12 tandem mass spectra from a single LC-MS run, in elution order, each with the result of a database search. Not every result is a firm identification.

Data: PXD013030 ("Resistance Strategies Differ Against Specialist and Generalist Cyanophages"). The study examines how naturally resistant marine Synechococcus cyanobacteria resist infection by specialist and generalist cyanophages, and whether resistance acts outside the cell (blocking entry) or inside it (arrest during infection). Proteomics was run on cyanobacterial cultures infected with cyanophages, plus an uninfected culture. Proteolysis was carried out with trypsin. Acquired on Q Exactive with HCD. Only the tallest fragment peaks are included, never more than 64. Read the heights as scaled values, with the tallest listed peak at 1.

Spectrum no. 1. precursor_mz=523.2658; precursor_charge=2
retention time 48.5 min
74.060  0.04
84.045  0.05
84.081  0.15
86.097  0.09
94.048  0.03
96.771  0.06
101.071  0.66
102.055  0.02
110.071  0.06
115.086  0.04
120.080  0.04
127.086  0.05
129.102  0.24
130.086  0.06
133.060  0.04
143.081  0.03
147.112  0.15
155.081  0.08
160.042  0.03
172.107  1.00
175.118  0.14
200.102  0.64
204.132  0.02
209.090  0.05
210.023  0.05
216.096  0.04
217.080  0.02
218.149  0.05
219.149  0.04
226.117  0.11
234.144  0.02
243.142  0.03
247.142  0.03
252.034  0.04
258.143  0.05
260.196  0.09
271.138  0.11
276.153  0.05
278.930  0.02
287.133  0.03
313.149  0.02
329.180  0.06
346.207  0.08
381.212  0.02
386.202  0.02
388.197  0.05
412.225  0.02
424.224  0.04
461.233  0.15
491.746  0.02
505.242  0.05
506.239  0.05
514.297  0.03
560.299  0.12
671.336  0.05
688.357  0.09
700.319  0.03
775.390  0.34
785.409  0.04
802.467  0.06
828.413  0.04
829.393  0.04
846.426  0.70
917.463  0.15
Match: (cam)-AAASQVDQAK
How sure: 0.75
Other contenders: n/a
Peak identities:
| m/z | ion |
|---|---|
| 147.112 | y1 |
| 218.149 | y2 |
| 346.207 | y3 |
| 461.233 | y4 |
| 560.299 | y5 |
| 688.357 | y6 |
| 775.390 | y7 |
| 388.197 | y7++ |
| 846.426 | y8 |
| 917.463 | y9 |
| 200.102 | b2 |
| 271.138 | b3 |
| 700.319 | b7 |
| 129.102 | y1-H2O |
| 130.086 | y1-NH3 |
| 329.180 | y3-NH3 |
| 671.336 | y6-NH3 |
| 828.413 | y8-H2O |
| 829.393 | y8-NH3 |
| 101.071 | a1 |
| 172.107 | a2 |
| 243.142 | a3 |
| 115.086 | AA-CO internal |
| 143.081 | AA internal |
| 216.096 | SQ internal |
| 287.133 | ASQ internal |
| 386.202 | ASQV internal |
| 84.045 | imm Q-NH3 |
| 84.081 | imm K-NH3 |

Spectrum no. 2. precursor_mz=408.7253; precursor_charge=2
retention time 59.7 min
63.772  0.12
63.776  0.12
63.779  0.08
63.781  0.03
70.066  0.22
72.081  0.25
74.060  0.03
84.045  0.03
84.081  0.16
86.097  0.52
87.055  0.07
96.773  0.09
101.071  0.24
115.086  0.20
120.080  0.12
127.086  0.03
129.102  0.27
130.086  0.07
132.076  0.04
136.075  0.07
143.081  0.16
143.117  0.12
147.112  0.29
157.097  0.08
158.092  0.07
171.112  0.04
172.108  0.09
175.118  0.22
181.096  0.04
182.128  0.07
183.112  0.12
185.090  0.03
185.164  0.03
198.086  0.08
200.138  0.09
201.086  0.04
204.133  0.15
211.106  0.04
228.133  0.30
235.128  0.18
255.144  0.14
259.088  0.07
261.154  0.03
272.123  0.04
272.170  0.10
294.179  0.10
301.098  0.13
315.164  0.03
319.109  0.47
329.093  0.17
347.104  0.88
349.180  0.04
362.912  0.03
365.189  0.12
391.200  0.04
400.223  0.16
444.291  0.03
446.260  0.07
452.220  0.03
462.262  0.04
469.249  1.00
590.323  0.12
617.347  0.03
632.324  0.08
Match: no confident match

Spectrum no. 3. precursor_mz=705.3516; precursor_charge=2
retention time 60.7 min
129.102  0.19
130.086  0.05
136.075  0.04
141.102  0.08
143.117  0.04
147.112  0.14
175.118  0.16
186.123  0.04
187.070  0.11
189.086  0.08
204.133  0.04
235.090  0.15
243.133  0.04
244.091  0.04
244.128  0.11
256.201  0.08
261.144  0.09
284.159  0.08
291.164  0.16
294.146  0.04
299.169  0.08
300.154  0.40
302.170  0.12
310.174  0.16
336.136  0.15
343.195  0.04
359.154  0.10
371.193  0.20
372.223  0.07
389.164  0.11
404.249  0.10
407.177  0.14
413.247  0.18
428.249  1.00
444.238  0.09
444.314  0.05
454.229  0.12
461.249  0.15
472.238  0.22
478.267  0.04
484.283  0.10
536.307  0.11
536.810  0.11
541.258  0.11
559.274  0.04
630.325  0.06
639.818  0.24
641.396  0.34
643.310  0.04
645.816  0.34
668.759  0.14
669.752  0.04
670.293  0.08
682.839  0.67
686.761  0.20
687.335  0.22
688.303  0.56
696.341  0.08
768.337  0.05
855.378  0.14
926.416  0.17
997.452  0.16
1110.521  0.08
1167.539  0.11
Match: K(glut)GLAASSQNEYK
How sure: 0.90
Other contenders: n/a
Peak identities:
| m/z | ion |
|---|---|
| 147.112 | y1 |
| 310.174 | y2 |
| 855.378 | y7 |
| 926.416 | y8 |
| 997.452 | y9 |
| 300.154 | b2 |
| 129.102 | y1-H2O |
| 130.086 | y1-NH3 |
| 696.341 | p-H2O++ |
| 136.075 | imm Y |

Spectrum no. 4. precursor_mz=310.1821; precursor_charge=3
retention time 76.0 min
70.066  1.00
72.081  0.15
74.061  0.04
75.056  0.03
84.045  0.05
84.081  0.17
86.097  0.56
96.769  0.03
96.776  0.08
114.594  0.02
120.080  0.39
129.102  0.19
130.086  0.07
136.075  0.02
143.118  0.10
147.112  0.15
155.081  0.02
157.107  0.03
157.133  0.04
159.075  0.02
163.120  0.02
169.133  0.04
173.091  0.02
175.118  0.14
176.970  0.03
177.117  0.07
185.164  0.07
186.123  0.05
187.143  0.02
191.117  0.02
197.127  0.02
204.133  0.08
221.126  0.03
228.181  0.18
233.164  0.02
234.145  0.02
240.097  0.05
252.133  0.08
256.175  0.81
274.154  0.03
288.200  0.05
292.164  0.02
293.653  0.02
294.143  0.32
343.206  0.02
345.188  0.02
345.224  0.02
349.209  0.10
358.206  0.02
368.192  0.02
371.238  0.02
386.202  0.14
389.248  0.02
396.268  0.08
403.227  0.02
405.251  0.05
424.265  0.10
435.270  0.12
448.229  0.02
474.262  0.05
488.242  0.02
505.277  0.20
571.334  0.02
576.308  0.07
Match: RVPAFT(-h2o)AGK
How sure: 0.85
Other contenders: n/a
Peak identities:
| m/z | ion |
|---|---|
| 147.112 | y1 |
| 74.061 | y1++ |
| 204.133 | y2 |
| 358.206 | y4 |
| 505.277 | y5 |
| 576.308 | y6 |
| 256.175 | b2 |
| 177.117 | b3++ |
| 424.265 | b4 |
| 571.334 | b5 |
| 129.102 | y1-H2O |
| 130.086 | y1-NH3 |
| 186.123 | y2-H2O |
| 488.242 | y5-NH3 |
| 120.080 | b2-NH3++ |
| 228.181 | a2 |
| 396.268 | a4 |
| 155.081 | T(-h2o)A internal |
| 169.133 | VP-CO internal |
| 197.127 | VP internal |
| 70.066 | imm P |
| 72.081 | imm V |
| 84.081 | imm K-NH3 |

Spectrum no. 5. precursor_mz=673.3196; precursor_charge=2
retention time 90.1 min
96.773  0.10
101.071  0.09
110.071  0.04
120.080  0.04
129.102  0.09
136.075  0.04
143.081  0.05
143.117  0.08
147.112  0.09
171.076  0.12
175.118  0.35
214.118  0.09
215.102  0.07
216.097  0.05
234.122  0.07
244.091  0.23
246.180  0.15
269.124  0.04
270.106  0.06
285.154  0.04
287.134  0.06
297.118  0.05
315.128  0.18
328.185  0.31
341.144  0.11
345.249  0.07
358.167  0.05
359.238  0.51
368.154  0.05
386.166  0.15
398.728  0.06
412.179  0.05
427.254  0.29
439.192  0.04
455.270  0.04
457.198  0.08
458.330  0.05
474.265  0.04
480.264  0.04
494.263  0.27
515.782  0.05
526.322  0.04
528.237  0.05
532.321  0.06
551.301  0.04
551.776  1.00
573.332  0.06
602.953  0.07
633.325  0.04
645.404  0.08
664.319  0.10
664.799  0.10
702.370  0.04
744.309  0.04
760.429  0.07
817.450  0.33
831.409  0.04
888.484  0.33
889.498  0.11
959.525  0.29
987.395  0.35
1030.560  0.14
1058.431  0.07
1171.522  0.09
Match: (cam)-ADDREEVDALR
How sure: 0.45
Other contenders: AD(cam)DREEVDALR 0.25
These differ only in where the modification sits.
Peak identities for the first candidate:
| m/z | ion |
|---|---|
| 175.118 | y1 |
| 359.238 | y3 |
| 474.265 | y4 |
| 573.332 | y5 |
| 702.370 | y6 |
| 831.409 | y7 |
| 494.263 | y8++ |
| 551.776 | y9++ |
| 244.091 | b2 |
| 987.395 | b8 |
| 1058.431 | b9 |
| 1171.522 | b10 |
| 101.071 | a1 |
| 216.097 | a2 |
| 664.319 | p-H2O++ |
| 664.799 | p-NH3++ |
| 215.102 | VD internal |

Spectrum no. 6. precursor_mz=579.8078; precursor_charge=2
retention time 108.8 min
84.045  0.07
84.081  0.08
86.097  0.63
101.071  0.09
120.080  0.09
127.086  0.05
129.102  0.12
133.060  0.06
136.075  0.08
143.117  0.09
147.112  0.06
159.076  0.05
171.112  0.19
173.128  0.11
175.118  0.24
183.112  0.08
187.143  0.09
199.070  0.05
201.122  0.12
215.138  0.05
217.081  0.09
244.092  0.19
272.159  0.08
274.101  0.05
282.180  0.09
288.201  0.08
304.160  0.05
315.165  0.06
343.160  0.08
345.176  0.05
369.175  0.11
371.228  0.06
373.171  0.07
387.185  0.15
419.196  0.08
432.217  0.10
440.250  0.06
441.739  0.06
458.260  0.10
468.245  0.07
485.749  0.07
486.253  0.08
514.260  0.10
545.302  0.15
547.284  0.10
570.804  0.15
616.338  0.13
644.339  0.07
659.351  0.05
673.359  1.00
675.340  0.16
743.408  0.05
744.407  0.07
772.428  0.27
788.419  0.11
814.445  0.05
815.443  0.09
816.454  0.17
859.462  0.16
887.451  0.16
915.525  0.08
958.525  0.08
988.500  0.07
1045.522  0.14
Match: LGTDVGALQER
How sure: 0.99
Other contenders: n/a
Peak identities:
| m/z | ion |
|---|---|
| 175.118 | y1 |
| 304.160 | y2 |
| 432.217 | y3 |
| 545.302 | y4 |
| 616.338 | y5 |
| 673.359 | y6 |
| 772.428 | y7 |
| 887.451 | y8 |
| 988.500 | y9 |
| 1045.522 | y10 |
| 171.112 | b2 |
| 272.159 | b3 |
| 387.185 | b4 |
| 486.253 | b5 |
| 485.749 | y9-H2O++ |
| 514.260 | y10-H2O++ |
| 369.175 | b4-H2O |
| 468.245 | b5-H2O |
| 143.117 | a2 |
| 458.260 | a5 |
| 570.804 | p-H2O++ |
| 159.076 | GT internal |
| 199.070 | TD-H2O internal |
| 217.081 | TD internal |
| 274.101 | GTD internal |
| 343.160 | DVGA internal |
| 373.171 | GTDV internal |
| 84.045 | imm E-H2O |
| 86.097 | imm L/I |
| 101.071 | imm Q |

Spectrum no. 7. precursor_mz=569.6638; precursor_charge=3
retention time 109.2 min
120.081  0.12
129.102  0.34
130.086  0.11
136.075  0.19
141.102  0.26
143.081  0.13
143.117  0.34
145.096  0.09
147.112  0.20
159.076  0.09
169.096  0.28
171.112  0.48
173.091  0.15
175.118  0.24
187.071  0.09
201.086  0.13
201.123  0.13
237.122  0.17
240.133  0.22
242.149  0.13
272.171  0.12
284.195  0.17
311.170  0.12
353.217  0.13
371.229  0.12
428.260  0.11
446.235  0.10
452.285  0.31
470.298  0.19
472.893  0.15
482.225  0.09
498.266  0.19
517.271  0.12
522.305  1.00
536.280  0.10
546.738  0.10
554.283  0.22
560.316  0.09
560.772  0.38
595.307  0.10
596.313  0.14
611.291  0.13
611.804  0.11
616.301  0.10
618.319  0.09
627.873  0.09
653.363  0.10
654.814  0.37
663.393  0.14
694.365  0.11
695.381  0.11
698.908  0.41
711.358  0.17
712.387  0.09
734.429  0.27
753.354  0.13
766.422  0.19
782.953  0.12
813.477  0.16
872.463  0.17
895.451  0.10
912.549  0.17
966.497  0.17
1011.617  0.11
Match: AAPAAAATAVVDKPVVQK
How sure: 0.99
Other contenders: n/a
Peak identities:
| m/z | ion |
|---|---|
| 147.112 | y1 |
| 813.477 | y7 |
| 912.549 | y8 |
| 1011.617 | y9 |
| 627.873 | y12++ |
| 663.393 | y13++ |
| 698.908 | y14++ |
| 734.429 | y15++ |
| 782.953 | y16++ |
| 522.305 | y16+++ |
| 143.081 | b2 |
| 240.133 | b3 |
| 311.170 | b4 |
| 129.102 | y1-H2O |
| 130.086 | y1-NH3 |
| 371.229 | TAVV internal |

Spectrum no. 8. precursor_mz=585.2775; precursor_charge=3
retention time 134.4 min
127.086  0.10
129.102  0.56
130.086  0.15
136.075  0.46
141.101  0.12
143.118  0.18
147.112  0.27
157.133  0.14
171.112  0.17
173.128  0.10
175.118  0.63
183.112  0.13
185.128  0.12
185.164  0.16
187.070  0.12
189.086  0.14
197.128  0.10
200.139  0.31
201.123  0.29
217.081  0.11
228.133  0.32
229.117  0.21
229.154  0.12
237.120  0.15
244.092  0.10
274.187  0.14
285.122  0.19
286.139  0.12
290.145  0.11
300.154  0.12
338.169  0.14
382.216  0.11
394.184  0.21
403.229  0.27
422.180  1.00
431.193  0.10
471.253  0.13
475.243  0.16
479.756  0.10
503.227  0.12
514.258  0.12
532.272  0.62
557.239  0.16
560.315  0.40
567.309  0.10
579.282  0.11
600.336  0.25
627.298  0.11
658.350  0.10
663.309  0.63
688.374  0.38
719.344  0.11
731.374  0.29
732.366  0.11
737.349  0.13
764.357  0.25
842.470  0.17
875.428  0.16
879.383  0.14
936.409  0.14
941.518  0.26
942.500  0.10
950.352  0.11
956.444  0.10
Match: KLDVSGMSGN(deam)TMEIDR
How sure: 0.95
Other contenders: n/a
Peak identities:
| m/z | ion |
|---|---|
| 175.118 | y1 |
| 290.145 | y2 |
| 403.229 | y3 |
| 532.272 | y4 |
| 663.309 | y5 |
| 764.357 | y6 |
| 879.383 | y7 |
| 936.409 | y8 |
| 600.336 | b6 |
| 731.374 | b7 |
| 875.428 | b9 |
| 514.258 | y4-H2O |
| 431.193 | y7-H2O++ |

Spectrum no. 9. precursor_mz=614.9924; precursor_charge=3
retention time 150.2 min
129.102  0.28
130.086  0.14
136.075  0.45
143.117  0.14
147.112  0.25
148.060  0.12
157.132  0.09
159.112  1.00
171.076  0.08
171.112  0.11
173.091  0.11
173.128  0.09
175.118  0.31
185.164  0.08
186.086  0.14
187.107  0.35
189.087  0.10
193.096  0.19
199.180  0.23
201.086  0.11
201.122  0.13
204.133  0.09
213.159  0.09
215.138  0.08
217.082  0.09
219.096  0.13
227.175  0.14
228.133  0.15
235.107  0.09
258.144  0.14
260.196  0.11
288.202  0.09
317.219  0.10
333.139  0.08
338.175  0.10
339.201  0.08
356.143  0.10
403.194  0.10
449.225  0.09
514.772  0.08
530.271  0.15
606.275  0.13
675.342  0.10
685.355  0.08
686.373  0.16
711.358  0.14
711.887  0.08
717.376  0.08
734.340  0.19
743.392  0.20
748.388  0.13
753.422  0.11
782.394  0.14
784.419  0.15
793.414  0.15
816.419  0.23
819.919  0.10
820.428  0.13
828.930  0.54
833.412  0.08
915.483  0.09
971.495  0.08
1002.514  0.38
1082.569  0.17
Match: SVAYTNH(cam)TLLPEALEK
How sure: 0.20
Other contenders: SVAYTNHTLLPE(cam)ALEK 0.10; SVAYTNHTLLPEALE(cam)K 0.10
These differ only in where the modification sits.
Peak identities for the first candidate:
| m/z | ion |
|---|---|
| 147.112 | y1 |
| 686.373 | y6 |
| 711.887 | y12++ |
| 793.414 | y13++ |
| 828.930 | y14++ |
| 187.107 | b2 |
| 258.144 | b3 |
| 784.419 | b14++ |
| 129.102 | y1-H2O |
| 130.086 | y1-NH3 |
| 819.919 | y14-H2O++ |
| 820.428 | y14-NH3++ |
| 403.194 | b4-H2O |
| 159.112 | a2 |
| 136.075 | imm Y |

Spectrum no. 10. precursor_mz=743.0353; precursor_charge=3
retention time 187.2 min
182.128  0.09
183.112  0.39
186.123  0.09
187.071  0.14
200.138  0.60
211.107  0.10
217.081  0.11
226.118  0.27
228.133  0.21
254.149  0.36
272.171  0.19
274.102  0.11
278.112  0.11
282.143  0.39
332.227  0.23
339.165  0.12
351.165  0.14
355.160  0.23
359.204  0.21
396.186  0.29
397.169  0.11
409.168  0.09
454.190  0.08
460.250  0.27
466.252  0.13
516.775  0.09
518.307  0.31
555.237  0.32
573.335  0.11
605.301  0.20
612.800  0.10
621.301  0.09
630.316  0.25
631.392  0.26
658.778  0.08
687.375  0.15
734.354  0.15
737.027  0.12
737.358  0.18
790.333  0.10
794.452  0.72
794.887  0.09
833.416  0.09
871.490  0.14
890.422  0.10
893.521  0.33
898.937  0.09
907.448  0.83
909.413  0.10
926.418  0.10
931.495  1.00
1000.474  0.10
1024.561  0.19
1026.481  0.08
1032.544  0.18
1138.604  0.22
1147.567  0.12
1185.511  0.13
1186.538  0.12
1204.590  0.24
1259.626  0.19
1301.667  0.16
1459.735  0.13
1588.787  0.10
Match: QVADPQESAYNMVYLWK(cam)K
How sure: 0.50
Other contenders: QVADPQESAYNMVYLWKK(cam) 0.25
These differ only in where the modification sits.
Peak identities for the first candidate:
| m/z | ion |
|---|---|
| 332.227 | y2 |
| 518.307 | y3 |
| 631.392 | y4 |
| 794.452 | y5 |
| 893.521 | y6 |
| 1024.561 | y7 |
| 1138.604 | y8 |
| 1301.667 | y9 |
| 1459.735 | y11 |
| 1588.787 | y12 |
| 794.887 | y12++ |
| 907.448 | y14++ |
| 1000.474 | y16++ |
| 228.133 | b2 |
| 926.418 | b9 |
| 898.937 | y14-NH3++ |
| 211.107 | b2-NH3 |
| 282.143 | b3-NH3 |
| 396.186 | b4-H2O |
| 397.169 | b4-NH3 |
| 621.301 | b6-H2O |
| 1185.511 | b11-H2O |
| 200.138 | a2 |
| 737.027 | p-H2O+++ |
| 737.358 | p-NH3+++ |
| 187.071 | AD internal |
| 217.081 | ES internal |
| 226.118 | PQ internal |
| 278.112 | YN internal |
| 355.160 | PQE internal |

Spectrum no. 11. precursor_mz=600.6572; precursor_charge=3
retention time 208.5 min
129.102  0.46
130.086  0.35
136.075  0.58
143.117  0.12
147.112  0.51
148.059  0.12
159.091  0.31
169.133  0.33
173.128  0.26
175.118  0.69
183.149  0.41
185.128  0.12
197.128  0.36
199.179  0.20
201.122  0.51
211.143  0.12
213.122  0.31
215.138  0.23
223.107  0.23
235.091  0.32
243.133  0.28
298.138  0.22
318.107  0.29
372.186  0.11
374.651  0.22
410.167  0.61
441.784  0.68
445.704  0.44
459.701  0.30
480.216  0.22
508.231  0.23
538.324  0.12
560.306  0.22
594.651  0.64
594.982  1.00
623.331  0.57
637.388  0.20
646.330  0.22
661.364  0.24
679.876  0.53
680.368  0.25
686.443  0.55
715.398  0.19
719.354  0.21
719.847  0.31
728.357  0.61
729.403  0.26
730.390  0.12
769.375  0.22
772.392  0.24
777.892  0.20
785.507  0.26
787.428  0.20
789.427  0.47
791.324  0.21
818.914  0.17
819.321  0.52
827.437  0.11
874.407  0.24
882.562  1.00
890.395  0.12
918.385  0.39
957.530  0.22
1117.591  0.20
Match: QNQPEIAVPVLVEVVK + a calcium ion in place of two protons (+37.947 Da) (site open)
How sure: 0.40
Other contenders: n/a
Peak identities:
| m/z | ion |
|---|---|
| 147.112 | y1 |
| 173.128 | y3++ |
| 686.443 | y6 |
| 785.507 | y7 |
| 882.562 | y8 |
| 441.784 | y8++ |
| 715.398 | y13++ |
| 819.321 | b7 |
| 129.102 | y1-H2O |
| 130.086 | y1-NH3 |
| 827.437 | y15-H2O++ |
| 594.651 | p-H2O+++ |
| 594.982 | p-NH3+++ |
| 538.324 | PVLVE internal |
| 637.388 | PVLVEV internal |

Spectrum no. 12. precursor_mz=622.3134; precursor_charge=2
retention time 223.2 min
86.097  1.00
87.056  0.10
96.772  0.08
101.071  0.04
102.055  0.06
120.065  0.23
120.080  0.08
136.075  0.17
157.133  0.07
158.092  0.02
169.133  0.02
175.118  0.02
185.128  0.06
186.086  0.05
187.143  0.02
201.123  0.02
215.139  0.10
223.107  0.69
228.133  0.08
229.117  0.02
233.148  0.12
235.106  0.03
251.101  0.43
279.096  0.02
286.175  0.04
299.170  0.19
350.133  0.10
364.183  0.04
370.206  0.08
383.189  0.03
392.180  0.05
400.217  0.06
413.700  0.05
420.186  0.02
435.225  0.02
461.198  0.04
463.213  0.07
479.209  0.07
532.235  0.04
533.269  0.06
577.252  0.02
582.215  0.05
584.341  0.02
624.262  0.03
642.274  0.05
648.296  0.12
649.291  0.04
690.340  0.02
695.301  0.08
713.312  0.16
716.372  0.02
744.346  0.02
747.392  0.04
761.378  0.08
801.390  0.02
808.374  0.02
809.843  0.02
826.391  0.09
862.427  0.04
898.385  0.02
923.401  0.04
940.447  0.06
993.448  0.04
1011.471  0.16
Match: SYIDYAINALT
How sure: 0.99
Other contenders: n/a
Peak identities:
| m/z | ion |
|---|---|
| 120.065 | y1 |
| 233.148 | y2 |
| 251.101 | b2 |
| 364.183 | b3 |
| 479.209 | b4 |
| 642.274 | b5 |
| 713.312 | b6 |
| 826.391 | b7 |
| 940.447 | b8 |
| 1011.471 | b9 |
| 102.055 | y1-H2O |
| 215.139 | y2-H2O |
| 286.175 | y3-H2O |
| 400.217 | y4-H2O |
| 584.341 | y6-H2O |
| 747.392 | y7-H2O |
| 862.427 | y8-H2O |
| 461.198 | b4-H2O |
| 624.262 | b5-H2O |
| 695.301 | b6-H2O |
| 808.374 | b7-H2O |
| 923.401 | b8-NH3 |
| 993.448 | b9-H2O |
| 223.107 | a2 |
| 157.133 | AI-CO internal |
| 158.092 | NA-CO internal |
| 185.128 | AI internal |
| 186.086 | NA internal |
| 201.123 | ID-CO internal |
| 228.133 | IN internal |
| 229.117 | ID internal |
| 235.106 | YA internal |
| 279.096 | DY internal |
| 299.170 | AIN internal |
| 350.133 | DYA internal |
| 370.206 | AINA internal |
| 392.180 | YID internal |
| 463.213 | IDYA internal |
| 86.097 | imm L/I |
| 87.056 | imm N |
| 136.075 | imm Y |